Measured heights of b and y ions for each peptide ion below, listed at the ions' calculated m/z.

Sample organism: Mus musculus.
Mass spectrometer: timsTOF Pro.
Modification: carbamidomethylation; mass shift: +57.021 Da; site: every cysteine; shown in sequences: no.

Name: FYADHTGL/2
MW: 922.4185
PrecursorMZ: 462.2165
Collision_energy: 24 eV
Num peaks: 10
311.139 22 b2
382.176 12 b3
427.230 12 y4
497.203 4 b4
542.257 8 y5
613.294 100 y6
634.262 7 b5
735.310 10 b6
776.357 35 y7
792.331 8 b7

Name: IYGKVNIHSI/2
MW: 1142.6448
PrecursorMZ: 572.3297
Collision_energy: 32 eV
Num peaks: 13
334.176 53 b3
356.193 99 y3
469.277 16 y4
561.340 58 b5
583.320 51 y5
675.382 100 b6
682.388 65 y6
788.466 28 b7
810.483 48 y7
867.505 77 y8
925.525 42 b8
1012.557 62 b9
1030.568 64 y9

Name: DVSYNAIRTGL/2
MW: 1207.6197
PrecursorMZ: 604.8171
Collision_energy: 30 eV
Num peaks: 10
302.135 66 b3
446.272 75 y4
465.198 100 b4
559.356 42 y5
630.393 59 y6
650.278 39 b6
744.436 91 y7
907.500 37 y8
919.463 9 b8
994.532 28 y9

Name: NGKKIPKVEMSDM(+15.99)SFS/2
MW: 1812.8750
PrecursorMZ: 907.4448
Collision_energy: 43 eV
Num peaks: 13
340.150 34 y3
428.262 49 b4
487.186 56 y4
541.346 100 b5
602.213 21 y5
638.398 37 b6
689.245 40 y6
766.493 16 b7
820.285 22 y7
865.562 8 b8
949.328 14 y8
994.604 11 b9
1048.396 25 y9

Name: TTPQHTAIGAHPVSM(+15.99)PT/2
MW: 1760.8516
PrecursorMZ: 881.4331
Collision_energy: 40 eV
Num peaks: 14
364.154 25 y3
428.214 28 b4
565.273 83 b5
647.307 100 y6
666.321 48 b6
737.358 69 b7
784.366 30 y7
850.442 45 b8
855.403 54 y8
907.463 45 b9
912.424 52 y9
978.500 57 b10
1025.508 42 y10
1096.546 37 y11

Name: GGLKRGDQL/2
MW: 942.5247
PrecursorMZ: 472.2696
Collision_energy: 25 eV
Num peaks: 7
375.187 91 y3
512.330 97 b5
588.310 77 y5
684.379 100 b7
716.405 77 y6
812.437 29 b8
829.489 55 y7

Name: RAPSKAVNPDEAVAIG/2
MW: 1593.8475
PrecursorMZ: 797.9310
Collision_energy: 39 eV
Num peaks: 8
412.230 100 b4
540.325 52 b5
559.309 88 y6
611.362 48 b6
710.431 68 b7
771.388 45 y8
824.474 59 b8
885.431 58 y9